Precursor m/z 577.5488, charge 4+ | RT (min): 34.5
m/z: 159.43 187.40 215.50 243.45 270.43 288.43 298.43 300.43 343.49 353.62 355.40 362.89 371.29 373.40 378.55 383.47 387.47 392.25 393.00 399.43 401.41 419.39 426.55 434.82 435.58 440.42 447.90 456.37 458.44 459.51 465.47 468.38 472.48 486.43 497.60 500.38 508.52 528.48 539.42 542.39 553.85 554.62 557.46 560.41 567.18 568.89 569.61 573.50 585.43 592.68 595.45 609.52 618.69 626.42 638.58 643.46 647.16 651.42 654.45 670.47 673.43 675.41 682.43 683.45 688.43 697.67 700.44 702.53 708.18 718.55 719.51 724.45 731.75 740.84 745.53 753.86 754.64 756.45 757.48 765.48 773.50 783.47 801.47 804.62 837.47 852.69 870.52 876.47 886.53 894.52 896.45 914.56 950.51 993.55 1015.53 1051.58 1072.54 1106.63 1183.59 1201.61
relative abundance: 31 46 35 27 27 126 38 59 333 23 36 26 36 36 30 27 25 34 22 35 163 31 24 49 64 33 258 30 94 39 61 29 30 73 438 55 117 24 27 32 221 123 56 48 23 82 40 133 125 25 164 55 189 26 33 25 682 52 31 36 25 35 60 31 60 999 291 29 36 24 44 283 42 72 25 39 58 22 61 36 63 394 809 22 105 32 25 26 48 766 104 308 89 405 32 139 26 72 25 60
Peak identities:
ion	m/z
y5	595.45
y6	724.45
y7	837.47
y8	894.52
y8^2+	447.90
y9	993.55
y9^2+	497.60
y10	1106.63
y10^2+	553.85
y11^2+	618.69
y12^2+	647.16
y13^2+	697.67
y15^2+	804.62
b3	371.29
b4	486.43
b5	585.43
b6	700.44
b7	801.47
b7^2+	401.41
b8	914.56
b9	1015.53
b9^2+	508.52
b10	1072.54
b11	1201.61
y8-18	876.47
y3 or a3	343.49
b7-18 or b15-18^2+	783.47
precursor-18^4+	573.50
Sequence: KLEDVDTITGEIVGIEHDPAR
Reliability: firm, 99%
Mods: none
Molecular formula: C99H163N27O36
Theoretical neutral mass: 2306.1754 Da
Precursor mass error: -4.0 ppm
Cleavages seen: 14 of 20
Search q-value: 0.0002
Order taken from the database: K1-E3, H17-R21

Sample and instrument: Recorded for this sample: run type: fraction series; organism: Candidatus Nanohaloarchaeum antarcticus with Halorubrum lacusprofundi (enrichment co-culture); material: cells (whole cell protein extract); extract: SDS-PAGE gel slice, in-gel trypsin digest; fraction: gel slice below 52 kDa. Enzymatic digestion was performed using trypsin. The spectra were recorded on Orbitrap Fusion Lumos. Fragments were measured at unit resolution, so match them within 0.5 m/z.